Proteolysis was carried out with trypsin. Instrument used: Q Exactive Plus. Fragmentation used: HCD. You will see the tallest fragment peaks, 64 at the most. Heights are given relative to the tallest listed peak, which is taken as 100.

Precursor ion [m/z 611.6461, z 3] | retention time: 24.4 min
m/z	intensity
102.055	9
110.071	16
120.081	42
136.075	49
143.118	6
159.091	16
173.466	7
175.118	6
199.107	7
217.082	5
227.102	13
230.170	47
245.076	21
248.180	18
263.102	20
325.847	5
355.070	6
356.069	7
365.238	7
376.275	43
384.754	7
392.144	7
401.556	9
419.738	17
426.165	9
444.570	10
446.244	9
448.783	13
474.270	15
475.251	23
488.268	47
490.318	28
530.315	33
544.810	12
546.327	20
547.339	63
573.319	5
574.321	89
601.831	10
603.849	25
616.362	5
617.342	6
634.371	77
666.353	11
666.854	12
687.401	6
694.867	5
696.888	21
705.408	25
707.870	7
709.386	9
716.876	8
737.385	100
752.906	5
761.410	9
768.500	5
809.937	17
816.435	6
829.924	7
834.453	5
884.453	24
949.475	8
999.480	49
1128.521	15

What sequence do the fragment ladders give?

Since the precursor at m/z 611.6461 has charge 3+, its neutral mass is 1831.916 Da.

Take water plus a proton (19.018) as the start and read the y series from the C-terminus:
y1 376.275: +357.257 = K(+229.16)
y2 490.318: +114.043 = N
y3 547.339: +57.021 = G
y4 634.371: +87.032 = S
y5 705.408: +71.037 = A
y6 834.453: +129.045 = E
y7 949.475: +115.022 = a mass that would fit D
The whole peptide (MH+) lies 883.45 above the last y ion, matching an unassigned stretch

Here is the b series, read from the N-terminus and starting from a proton (1.007):
b2 475.251: +474.244 = a gap (could be M + N, after taking off the terminal +229.16, in either order)
b3 574.321: +99.070 = V
b4 737.385: +163.064 = Y
b5 884.453: +147.068 = F
b6 999.480: +115.027 = a mass that would fit D
b7 1128.521: +129.041 = E

From these steps alone: [474.244]VYF[115.027]EASGNK(tmt).

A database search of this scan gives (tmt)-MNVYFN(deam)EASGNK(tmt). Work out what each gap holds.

(tmt)-MN accounts for the 474.244 gap (calc. 474.246).
N(deam) accounts for the 115.027 gap (calc. 115.027).
Whole peptide: calculated 1831.918 Da, measured 1831.916.

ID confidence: 99%
Assignments: [(102.055, "Imm-E"), (120.081, "Imm-F"), (136.075, "Imm-Y"), (217.082, "internal N(deam)E-28"), (230.170, "cleaved tag"), (245.076, "internal N(deam)E"), (263.102, "internal FN(deam)"), (376.275, "y1"), (392.144, "internal FN(deam)E"), (426.165, "internal YFN(deam)"), (475.251, "b2"), (490.318, "y2"), (530.315, "y3-17"), (546.327, "a3"), (547.339, "y3"), (574.321, "b3"), (616.362, "y4-18"), (617.342, "y4-17"), (634.371, "y4"), (687.401, "y5-18"), (705.408, "y5"), (709.386, "a4"), (737.385, "b4"), (816.435, "y6-18"), (834.453, "y6"), (884.453, "b5"), (949.475, "y7"), (999.480, "b6"), (1128.521, "b7")]